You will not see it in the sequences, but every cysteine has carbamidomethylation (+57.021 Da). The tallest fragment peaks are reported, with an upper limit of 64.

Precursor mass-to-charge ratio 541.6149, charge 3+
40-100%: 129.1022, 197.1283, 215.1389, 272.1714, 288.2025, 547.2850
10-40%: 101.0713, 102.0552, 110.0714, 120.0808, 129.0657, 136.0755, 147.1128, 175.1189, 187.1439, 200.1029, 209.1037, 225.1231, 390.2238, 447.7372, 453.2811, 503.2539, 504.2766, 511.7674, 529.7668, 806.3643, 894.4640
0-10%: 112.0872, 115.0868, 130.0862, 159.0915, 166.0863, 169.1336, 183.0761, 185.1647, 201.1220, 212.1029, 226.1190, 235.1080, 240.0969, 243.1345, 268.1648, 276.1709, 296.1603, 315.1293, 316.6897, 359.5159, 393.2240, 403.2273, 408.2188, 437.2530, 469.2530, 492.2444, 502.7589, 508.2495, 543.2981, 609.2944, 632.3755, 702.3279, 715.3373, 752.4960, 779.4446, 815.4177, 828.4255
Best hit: MREIAQDFKTDLR 99%
Cleavages seen: 9 of 12; Organism: Homo sapiens; Residues the ladder does not order: M1-I4
Peak annotations:
Imm-Q	101.0713
Imm-E	102.0552
Imm-R-NH3	112.0872
Imm-F	120.0808
y1	175.1189
y2	288.2025
internal AQD	315.1293
y5^2	316.6897
y6^2	390.2238
y3	403.2273
y7^2	447.7372
internal DFKT	492.2444
y8-H2O^2	502.7589
y8-NH3^2	503.2539
y4	504.2766
y8^2	511.7674
y9^2	547.2850
y5	632.3755
y6	779.4446
y7	894.4640

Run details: Sample species: Homo sapiens. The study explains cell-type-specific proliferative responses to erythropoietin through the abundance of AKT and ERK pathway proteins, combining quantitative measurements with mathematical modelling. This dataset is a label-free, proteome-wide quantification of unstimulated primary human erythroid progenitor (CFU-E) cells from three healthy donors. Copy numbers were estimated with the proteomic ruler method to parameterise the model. Conditions of this sample: strain: primary erythroid progenitor (CFU-E) cells; material: whole cell lysate; clinical group: healthy donor; treatment: unstimulated, growth factor deprived; method: label-free LC-MS/MS, Q Exactive. Fragmentation type: HCD.